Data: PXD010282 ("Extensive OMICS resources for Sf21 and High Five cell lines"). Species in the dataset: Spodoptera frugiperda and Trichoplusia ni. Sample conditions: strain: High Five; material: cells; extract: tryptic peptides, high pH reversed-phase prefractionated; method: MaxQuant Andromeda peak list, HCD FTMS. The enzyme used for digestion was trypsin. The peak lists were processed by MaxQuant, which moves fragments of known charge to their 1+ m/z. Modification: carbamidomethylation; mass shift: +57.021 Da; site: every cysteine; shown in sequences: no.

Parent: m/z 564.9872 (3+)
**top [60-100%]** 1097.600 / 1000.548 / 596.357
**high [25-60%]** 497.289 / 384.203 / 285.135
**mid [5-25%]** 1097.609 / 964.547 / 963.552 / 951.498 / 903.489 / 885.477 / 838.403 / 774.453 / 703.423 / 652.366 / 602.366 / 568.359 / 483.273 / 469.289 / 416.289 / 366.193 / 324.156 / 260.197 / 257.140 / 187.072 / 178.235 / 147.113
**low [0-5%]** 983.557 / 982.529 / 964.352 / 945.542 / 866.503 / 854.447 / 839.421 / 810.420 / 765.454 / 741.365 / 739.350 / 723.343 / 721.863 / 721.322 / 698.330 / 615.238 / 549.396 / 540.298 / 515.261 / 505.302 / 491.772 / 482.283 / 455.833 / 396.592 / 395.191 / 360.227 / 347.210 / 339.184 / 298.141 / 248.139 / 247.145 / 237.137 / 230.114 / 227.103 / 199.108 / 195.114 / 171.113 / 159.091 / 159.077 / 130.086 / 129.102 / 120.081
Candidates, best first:
1. HFVIVPPEATWGVLK (very high)
Monoisotopic mass: 1691.9399 Da
Matched intensity: 82%
Cleavages seen: 12 of 14
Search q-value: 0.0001
Measured neutral mass: 1691.940 Da
Order taken from the database: H1-F2, G12-V13
Identified fragments: {"147.113": "y1", "260.197": "y2", "416.289": "y4", "602.366": "y5", "703.423": "y6", "774.453": "y7", "903.489": "y8", "1000.548": "y9", "1097.600": "y10", "285.135": "b2", "384.203": "b3", "497.289": "b4", "596.357": "b5", "347.210": "b6^2", "129.102": "y1-H2O", "130.086": "y1-NH3", "885.477": "y8-H2O", "982.529": "y9-H2O", "491.772": "y9-H2O^2", "540.298": "y10-H2O^2", "366.193": "b3-H2O", "257.140": "a2", "469.289": "a4", "568.359": "a5", "195.114": "internal PP", "199.108": "internal PE-CO", "227.103": "internal PE", "247.145": "internal FV", "298.141": "internal PEA", "324.156": "internal PPE", "360.227": "internal FVI", "395.191": "internal PPEA", "120.081": "Imm-F", "159.091": "Imm-W"}